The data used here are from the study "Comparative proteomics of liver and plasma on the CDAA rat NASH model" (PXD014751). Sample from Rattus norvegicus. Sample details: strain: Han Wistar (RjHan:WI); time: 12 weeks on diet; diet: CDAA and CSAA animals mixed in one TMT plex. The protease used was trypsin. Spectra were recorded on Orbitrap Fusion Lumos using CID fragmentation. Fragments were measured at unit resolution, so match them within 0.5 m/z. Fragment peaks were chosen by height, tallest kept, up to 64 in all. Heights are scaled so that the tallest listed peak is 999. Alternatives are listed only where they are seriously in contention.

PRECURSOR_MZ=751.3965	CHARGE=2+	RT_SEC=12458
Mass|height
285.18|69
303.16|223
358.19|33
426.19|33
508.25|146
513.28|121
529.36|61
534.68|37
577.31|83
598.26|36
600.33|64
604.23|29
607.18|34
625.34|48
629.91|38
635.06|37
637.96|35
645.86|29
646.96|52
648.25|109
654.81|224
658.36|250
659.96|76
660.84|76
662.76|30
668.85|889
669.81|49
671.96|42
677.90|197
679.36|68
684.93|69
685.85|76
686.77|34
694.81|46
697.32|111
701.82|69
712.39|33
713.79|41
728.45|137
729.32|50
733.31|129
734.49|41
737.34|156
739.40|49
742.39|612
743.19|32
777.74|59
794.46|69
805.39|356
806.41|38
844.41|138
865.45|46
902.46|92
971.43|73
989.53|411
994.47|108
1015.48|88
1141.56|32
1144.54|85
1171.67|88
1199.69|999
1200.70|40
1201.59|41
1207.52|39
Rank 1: [TMT6plex]-GLEEFPSPIHF 99%
Calculated mass: 1500.7816 Da
Cleavages seen: 7 of 10
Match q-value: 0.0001
Measured neutral mass: 1500.778 Da
Termini: one end was not made by the enzyme
Identified fragments: 1199.69: b_9 | 668.85: b_10²⁺ | 742.39: parent-H2O²⁺ | 989.53: b_7 | 805.39: b_5 | 658.36: b_4 | 303.16: y_2 | 844.41: y_7 | 513.28: y_4 | 697.32: y_6 | 902.46: b_6 | 1171.67: a_9 | 971.43: b_7-H2O | 285.18: y_2-H2O | 679.36: y_6-H2O | 600.33: y_5 | 529.36: b_3 | 1200.70: b_9 13C | 806.41: b_5 13C